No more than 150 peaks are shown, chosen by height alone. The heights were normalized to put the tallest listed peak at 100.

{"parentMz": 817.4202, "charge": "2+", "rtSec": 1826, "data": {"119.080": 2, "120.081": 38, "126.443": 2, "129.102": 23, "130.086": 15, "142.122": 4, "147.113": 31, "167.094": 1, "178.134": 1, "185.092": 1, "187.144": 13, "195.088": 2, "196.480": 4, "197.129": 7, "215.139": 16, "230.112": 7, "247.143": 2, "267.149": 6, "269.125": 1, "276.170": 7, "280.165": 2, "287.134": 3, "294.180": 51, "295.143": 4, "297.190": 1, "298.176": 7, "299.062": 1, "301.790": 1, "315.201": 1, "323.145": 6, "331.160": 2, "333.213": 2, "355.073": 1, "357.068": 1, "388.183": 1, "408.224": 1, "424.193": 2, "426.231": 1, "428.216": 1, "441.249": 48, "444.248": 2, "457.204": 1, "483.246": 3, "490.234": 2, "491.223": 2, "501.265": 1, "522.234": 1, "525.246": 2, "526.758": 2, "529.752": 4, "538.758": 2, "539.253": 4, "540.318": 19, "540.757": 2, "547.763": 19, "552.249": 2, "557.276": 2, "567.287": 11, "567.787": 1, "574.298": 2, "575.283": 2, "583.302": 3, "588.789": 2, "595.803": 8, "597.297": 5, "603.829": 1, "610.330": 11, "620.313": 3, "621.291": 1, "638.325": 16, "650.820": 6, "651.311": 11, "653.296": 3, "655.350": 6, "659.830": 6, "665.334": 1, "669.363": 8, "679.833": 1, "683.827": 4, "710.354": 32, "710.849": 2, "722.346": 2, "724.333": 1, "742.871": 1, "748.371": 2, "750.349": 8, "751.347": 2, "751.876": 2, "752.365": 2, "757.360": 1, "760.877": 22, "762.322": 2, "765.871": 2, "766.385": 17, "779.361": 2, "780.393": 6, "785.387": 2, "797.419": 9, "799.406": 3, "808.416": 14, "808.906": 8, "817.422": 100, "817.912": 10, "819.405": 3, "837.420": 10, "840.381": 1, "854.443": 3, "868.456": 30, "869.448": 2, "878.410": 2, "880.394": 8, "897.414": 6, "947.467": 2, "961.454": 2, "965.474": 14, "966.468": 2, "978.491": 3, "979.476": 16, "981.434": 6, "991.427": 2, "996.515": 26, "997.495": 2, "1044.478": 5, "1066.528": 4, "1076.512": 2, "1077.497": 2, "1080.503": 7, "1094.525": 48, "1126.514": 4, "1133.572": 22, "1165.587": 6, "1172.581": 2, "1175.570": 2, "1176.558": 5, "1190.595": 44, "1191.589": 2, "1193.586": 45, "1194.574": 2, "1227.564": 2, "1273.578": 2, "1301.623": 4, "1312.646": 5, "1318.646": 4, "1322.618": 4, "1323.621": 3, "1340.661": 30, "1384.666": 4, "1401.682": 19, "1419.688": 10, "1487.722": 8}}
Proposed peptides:
1. ITTQGHQAQEVFFK - near certain
Mods: none
Chemical formula: C74H112N20O22
Calculated monoisotopic mass: 1632.8260 Da
Cleavages seen: 13 of 13
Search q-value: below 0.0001
Protein match: Hsp90 chaperone protein kinase-targeting subunit (SMACR_01906, A0A8S8ZTC9)
Species: Sordaria macrospora
Measured neutral mass: 1632.826 Da
Order not shown by the fragments: none
Explained peaks:
120.081	immonium F
129.102	y1-H2O
130.086	y1-NH3
147.113	y1
167.094	internal GH-CO
187.144	a2
195.088	internal GH
197.129	b2-H2O
215.139	b2
230.112	internal TQ
247.143	internal VF
267.149	internal FF-CO
269.125	internal TQG-H2O
276.170	y2-H2O
287.134	internal TQG
294.180	y2
295.143	internal FF
298.176	b3-H2O
323.145	internal QGH
331.160	internal TTQ
388.183	internal TTQG
424.193	internal TQGH
426.231	b4-H2O
428.216	internal AQEV
441.249	y3
444.248	b4
457.204	internal QAQE
483.246	b9^2+
501.265	b5
538.758	b10-H2O^2+
539.253	b10-NH3^2+
540.318	y4
547.763	b10^2+
567.287	y9^2+
567.787	y9^2+ isotope
588.789	b11-NH3^2+
595.803	y10^2+
597.297	b11^2+
610.330	a6
620.313	b6-H2O
621.291	b6-NH3
638.325	b6
650.820	y11-H2O^2+
651.311	y11-NH3^2+
659.830	y11^2+
669.363	y5
710.354	y12^2+
710.849	y12^2+ isotope
748.371	b7-H2O
751.876	y13-H2O^2+
752.365	y13-NH3^2+
760.877	y13^2+
766.385	b7
780.393	y6-NH3
797.419	y6
808.416	prec-H2O^2+
808.906	prec-NH3^2+
817.422	prec^2+
819.405	b8-H2O
837.420	b8
868.456	y7
947.467	b9-H2O
965.474	b9
978.491	y8-H2O
979.476	y8-NH3
996.515	y8
1066.528	a10
1076.512	b10-H2O
1077.497	b10-NH3
1094.525	b10
1133.572	y9
1172.581	y10-H2O
1175.570	b11-H2O
1176.558	b11-NH3
1190.595	y10
1191.589	y10 isotope
1193.586	b11
1301.623	y11-NH3
1318.646	y11
1340.661	b12
1401.682	y12-H2O
1419.688	y12
1487.722	b13

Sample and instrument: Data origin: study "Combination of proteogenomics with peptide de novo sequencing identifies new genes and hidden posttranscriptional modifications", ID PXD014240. Material from Sordaria macrospora was analysed. Conditions of this sample: strain: R19027 (wild type); genotype: wild type; genome: PRJNA391581; material: mycelium; time: 7 days; medium: BMM liquid medium; method: trypsin digestion, pH 8. The proteins were cleaved with trypsin.